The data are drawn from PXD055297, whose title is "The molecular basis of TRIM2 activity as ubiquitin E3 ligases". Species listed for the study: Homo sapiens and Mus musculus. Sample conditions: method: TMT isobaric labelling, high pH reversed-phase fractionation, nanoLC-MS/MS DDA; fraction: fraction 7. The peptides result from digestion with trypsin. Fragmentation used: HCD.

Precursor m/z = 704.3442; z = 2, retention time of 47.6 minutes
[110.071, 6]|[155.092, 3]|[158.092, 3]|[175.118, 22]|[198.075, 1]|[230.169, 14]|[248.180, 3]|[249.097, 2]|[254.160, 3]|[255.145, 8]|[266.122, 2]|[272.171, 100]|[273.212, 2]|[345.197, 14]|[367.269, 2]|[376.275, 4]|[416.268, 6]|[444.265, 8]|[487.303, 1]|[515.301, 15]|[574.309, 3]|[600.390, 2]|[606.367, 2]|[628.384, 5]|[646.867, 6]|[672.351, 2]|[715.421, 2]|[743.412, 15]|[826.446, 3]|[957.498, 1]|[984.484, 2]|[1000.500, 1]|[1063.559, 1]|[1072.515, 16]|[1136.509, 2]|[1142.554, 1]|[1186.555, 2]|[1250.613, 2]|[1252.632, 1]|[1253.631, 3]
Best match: (+229.16)-DVAIDM(+15.99)MDPR
Confidence in the match: low
Other candidates: (+229.16)-DVAIDMM(+15.99)DPR (low)
Fragment annotation (best match):
[110.071, 6] ?|[155.092, 3] ?|[158.092, 3] y1-NH3|[175.118, 22] y1|[198.075, 1] ?|[230.169, 14] whole tag|[248.180, 3] ?|[249.097, 2] ?|[254.160, 3] y2-H2O|[255.145, 8] y2-NH3|[266.122, 2] ?|[272.171, 100] y2|[273.212, 2] ?|[345.197, 14] b1|[367.269, 2] ?|[376.275, 4] ?|[416.268, 6] a2|[444.265, 8] b2|[487.303, 1] a3|[515.301, 15] b3|[574.309, 3] ?|[600.390, 2] a4|[606.367, 2] ?|[628.384, 5] b4|[646.867, 6] ?|[672.351, 2] ?|[715.421, 2] a5|[743.412, 15] b5|[826.446, 3] b6-CH4SO|[957.498, 1] ?|[984.484, 2] ?|[1000.500, 1] ?|[1063.559, 1] ?|[1072.515, 16] b8-CH4SO|[1136.509, 2] b8|[1142.554, 1] ?|[1186.555, 2] ?|[1250.613, 2] ?|[1252.632, 1] ?|[1253.631, 3] ?